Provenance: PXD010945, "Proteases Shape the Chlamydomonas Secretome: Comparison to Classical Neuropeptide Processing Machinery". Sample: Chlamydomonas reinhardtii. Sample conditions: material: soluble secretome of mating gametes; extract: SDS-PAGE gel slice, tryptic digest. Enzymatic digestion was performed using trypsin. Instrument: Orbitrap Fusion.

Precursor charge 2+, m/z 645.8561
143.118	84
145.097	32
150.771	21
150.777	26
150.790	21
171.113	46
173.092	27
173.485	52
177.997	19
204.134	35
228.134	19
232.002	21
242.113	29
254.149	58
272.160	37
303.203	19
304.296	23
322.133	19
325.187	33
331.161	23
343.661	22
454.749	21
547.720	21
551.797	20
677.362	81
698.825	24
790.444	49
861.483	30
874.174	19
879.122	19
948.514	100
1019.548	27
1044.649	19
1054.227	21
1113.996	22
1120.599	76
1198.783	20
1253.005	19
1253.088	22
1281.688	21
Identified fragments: y2 +GK 204.134 | y3 +V 303.203 | y6 +TWS 677.362 | y7 +I 790.444 | y8 +A 861.483 | y9 +S 948.514 | y10 +A 1019.548 | y11 +T 1120.599 | b2 +AV 171.113 | b3 +T 272.160 | y11-H2O(2+) 551.797 | b3-H2O 254.149 | b4-H2O 325.187 | a2 143.118 | internal TA-CO 145.097 | internal TA 173.092 | internal TASA 331.161
Rank 1: AVTASAITWSVGK
How sure: 0.99
Mods: none
Error: -0.2 ppm
Residues the ladder does not order: A1-V2, T8-S10, G12-K13